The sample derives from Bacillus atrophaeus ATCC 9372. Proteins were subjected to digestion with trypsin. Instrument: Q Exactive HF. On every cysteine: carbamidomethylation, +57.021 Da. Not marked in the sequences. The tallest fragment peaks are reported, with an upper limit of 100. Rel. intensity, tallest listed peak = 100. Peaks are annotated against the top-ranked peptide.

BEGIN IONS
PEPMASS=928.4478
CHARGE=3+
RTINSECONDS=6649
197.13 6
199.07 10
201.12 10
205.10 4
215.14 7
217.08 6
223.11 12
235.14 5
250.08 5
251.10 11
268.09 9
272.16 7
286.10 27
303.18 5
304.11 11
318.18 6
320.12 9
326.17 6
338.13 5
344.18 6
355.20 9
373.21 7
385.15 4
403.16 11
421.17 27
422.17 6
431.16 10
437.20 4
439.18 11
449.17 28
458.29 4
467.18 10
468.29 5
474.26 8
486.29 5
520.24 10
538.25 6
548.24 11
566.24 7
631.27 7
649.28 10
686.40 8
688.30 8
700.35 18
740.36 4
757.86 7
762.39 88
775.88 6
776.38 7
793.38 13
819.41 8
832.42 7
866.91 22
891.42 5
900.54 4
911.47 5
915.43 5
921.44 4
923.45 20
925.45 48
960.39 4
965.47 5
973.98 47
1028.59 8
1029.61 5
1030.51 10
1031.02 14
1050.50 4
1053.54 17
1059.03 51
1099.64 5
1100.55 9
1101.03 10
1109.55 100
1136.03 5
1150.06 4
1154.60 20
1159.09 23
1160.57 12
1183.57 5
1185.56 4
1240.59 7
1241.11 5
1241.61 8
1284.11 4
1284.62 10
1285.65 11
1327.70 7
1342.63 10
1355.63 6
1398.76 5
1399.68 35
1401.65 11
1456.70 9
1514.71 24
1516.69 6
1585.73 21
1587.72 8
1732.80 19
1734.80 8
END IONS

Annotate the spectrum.
197.13: internal IT-H2O
199.07: b2-H2O
201.12: internal VT
215.14: internal IT
217.08: b2
223.11: internal SY-CO
251.10: internal SY
272.16: internal TGI
286.10: b3-H2O
303.18: y3
304.11: b3
320.12: internal SSY-H2O
338.13: internal SSY
373.21: internal TGIT
437.20: internal SSYV
439.18: a4
449.17: b4-H2O
467.18: b4
538.25: a5
548.24: b5-H2O
566.24: b5
649.28: b6-H2O
700.35: y13++
757.86: y14++
762.39: y7
793.38: y15++
866.91: y16++
921.44: b18-NH3++
923.45: y17++
925.45: y8
965.47: y18-NH3++
973.98: y18++
1030.51: y19++
1031.02: y19++ isotope
1050.50: y20-NH3++
1053.54: y9
1059.03: y20++
1100.55: y21-H2O++
1101.03: y21-NH3++
1109.55: y21++
1150.06: y22-H2O++
1154.60: y10
1159.09: y22++
1240.59: y23++
1284.11: y24++
1284.62: y24++ isotope
1285.65: y11
1399.68: y13
1514.71: y14
1585.73: y15
1732.80: y16

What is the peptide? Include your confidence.
ESSYVTGITLFADGGMTKYPSFQAGR, probability 0.99

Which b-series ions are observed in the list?
b2, b3, b4 and b5.